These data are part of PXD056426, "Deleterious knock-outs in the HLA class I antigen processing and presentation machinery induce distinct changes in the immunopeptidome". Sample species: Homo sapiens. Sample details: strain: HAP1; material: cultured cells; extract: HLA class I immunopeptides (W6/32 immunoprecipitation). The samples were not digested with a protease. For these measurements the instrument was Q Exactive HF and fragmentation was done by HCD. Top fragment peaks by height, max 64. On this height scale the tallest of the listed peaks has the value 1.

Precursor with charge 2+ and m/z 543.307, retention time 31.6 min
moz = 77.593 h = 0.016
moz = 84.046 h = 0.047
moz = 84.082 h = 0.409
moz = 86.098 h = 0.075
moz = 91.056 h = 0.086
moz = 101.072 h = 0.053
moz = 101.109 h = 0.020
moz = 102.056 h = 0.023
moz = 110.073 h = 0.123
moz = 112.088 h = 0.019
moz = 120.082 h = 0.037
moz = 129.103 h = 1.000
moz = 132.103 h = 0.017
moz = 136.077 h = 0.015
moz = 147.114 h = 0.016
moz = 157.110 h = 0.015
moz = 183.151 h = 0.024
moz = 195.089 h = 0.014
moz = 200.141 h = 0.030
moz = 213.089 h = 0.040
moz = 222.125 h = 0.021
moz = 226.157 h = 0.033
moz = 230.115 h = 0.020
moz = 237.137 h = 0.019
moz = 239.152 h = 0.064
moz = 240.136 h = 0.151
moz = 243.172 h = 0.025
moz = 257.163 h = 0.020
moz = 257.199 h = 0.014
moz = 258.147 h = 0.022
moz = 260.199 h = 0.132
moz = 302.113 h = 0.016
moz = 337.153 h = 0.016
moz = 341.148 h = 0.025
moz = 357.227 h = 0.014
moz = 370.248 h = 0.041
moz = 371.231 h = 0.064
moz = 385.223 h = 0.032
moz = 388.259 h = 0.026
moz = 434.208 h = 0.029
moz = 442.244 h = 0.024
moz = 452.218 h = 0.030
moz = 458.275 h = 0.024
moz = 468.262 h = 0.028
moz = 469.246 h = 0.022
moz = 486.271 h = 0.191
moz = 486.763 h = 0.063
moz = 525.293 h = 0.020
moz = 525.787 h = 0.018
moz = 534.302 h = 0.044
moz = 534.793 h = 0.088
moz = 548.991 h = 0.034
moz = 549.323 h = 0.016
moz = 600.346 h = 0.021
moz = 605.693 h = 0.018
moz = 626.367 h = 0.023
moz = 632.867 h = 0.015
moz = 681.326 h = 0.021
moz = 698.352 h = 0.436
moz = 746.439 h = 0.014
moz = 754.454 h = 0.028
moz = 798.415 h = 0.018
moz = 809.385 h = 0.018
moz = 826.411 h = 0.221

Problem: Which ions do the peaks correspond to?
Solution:
  132.10 y1
  260.20 y2
  388.26 y3
  600.35 y5
  385.22 b3
  486.27 b4
  698.35 b6
  826.41 b7
  243.17 y2-NH3
  370.25 y3-H2O
  371.23 y3-NH3
  468.26 b4-H2O
  469.25 b4-NH3
  681.33 b6-NH3
  809.39 b7-NH3
  357.23 a3
  458.28 a4
  798.42 a7
  534.30 p-H2O++
  534.79 p-NH3++
  341.15 int PDQ
  84.05 Imm-E-H2O
  84.08 Imm-K-NH3
  86.10 Imm-L/I
  101.07 Imm-Q
  101.11 Imm-K
  102.06 Imm-E
  112.09 Imm-R-NH3

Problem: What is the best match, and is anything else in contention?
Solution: REVTPDQKL, probability 99%

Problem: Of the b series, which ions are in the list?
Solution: b3, b4, b6 and b7.